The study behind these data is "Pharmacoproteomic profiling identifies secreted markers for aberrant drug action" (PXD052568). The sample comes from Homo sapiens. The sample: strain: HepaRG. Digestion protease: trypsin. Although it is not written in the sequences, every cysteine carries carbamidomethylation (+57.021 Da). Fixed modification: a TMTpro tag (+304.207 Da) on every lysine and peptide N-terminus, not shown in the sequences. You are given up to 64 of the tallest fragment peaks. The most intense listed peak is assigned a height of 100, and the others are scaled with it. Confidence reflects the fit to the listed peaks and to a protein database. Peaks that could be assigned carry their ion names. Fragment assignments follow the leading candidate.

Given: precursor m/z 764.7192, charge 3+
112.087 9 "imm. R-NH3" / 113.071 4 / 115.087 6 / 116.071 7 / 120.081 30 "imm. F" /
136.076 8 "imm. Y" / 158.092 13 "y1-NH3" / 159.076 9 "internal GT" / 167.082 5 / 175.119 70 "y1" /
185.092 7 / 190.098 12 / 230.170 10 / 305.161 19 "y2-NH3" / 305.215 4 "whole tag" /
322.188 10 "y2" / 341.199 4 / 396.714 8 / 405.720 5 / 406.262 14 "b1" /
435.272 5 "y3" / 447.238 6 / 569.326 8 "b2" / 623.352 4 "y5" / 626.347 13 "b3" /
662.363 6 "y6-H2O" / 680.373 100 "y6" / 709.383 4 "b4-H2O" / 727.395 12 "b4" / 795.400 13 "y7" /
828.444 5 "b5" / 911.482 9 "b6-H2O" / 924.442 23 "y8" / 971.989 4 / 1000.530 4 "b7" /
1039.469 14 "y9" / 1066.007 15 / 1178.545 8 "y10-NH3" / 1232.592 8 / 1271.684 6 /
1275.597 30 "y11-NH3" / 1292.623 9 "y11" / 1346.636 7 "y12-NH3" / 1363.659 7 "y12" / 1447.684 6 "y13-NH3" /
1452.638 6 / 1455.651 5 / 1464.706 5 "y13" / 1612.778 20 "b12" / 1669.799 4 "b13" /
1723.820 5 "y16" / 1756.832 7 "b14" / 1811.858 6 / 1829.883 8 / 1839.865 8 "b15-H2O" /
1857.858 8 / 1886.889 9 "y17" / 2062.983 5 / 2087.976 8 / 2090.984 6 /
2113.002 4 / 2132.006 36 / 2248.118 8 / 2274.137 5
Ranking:
1. TYGTTTAPRDEDGSTLFR [firm, 99%]
PTMs: only the fixed ones
Monoisotopic mass: 2291.1354 Da
Precursor mass error: +0.1 ppm
Intensity explained: 71%
Backbone bonds with an ion: 16 of 17
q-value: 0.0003
Order taken from the database: P8-R9